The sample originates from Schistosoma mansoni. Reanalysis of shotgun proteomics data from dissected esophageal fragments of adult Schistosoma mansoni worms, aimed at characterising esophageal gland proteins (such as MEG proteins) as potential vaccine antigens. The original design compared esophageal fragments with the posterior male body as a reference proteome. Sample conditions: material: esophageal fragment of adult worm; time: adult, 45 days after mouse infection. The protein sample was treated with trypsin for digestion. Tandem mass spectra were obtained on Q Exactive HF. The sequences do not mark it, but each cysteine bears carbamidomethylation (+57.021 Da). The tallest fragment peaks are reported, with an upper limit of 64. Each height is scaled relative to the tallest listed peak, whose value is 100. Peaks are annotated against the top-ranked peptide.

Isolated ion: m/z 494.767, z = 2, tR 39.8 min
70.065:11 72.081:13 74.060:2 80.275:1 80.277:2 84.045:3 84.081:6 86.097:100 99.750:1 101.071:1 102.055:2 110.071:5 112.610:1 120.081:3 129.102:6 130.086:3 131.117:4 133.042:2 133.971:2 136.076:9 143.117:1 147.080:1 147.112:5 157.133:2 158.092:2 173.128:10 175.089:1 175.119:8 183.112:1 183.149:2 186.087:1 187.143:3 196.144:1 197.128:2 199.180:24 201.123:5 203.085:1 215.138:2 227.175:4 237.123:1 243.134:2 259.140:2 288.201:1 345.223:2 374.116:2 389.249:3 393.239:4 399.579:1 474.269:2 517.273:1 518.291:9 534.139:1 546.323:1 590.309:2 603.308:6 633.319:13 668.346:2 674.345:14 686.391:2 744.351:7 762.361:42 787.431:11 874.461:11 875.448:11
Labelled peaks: 175.12 is y1, 389.25 is y3, 518.29 is y4, 633.32 is y5, 762.36 is y6, 875.45 is y7, 227.18 is b2, 158.09 is y1-17, 259.14 is y2-17, 744.35 is y6-18, 199.18 is a2, 187.14 is IT-28 internal, 197.13 is IT-18 internal, 215.14 is IT internal, 243.13 is LE internal, 374.12 is EDE internal, 74.06 is imm T, 84.05 is imm E-18, 86.10 is imm L/I, 102.06 is imm E
ID: LLEDEITR (95%)
Modified residues: none; Elemental formula: C42H73N11O16; Share of listed intensity explained: 59%; Bond coverage: 6 of 7; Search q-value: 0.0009; Order not shown by the fragments: I6-T7
Likely interfering peptide: ISIAEEGIR (2+, m/z 494.28): 201.12 is b2, 288.20 is y2, 345.22 is y3, 474.27 is y4, 603.31 is y5, 674.35 is y6, 787.43 is y7, 874.46 is y8